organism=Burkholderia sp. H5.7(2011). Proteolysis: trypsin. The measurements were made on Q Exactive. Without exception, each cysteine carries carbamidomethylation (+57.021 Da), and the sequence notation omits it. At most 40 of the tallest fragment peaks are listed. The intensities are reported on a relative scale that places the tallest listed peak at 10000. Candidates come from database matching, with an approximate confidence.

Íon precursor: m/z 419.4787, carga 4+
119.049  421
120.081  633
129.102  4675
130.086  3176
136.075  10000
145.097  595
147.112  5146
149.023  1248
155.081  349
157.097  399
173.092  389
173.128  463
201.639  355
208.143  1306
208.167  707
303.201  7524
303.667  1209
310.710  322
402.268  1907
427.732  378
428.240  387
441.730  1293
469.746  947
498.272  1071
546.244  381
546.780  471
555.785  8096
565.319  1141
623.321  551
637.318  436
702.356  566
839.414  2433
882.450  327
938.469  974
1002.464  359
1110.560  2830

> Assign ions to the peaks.
ion	m/z
y1 +K	147.11
y3 +GV	303.20
y4 +V	402.27
y4++	201.64
b2 +AT	173.09
b5 +VHR	565.32
b8 +PGY	882.45
b8++	441.73
b9++ +L	498.27
b10 +D	1110.56
b10++	555.79
b11++ +Y	637.32
y1-H2O	129.10
y1-NH3	130.09
y8-H2O++	469.75
b2-H2O	155.08
b10-H2O++	546.78
a2	145.10
internal-VG	157.10
Y immonium	136.08

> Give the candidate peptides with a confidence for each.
{"ATVHRPGYLDYVGVK": "confident"}

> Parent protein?
NAD-glutamate dehydrogenase (DPR02_20510, A0AAQ0FAB9, Burkholderia cepacia), residues 300 to 314 (other genes whose proteins hold it: 23).

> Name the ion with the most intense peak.
The ion at m/z 136.075 is Y immonium, corresponding to the immonium ion of tyrosine.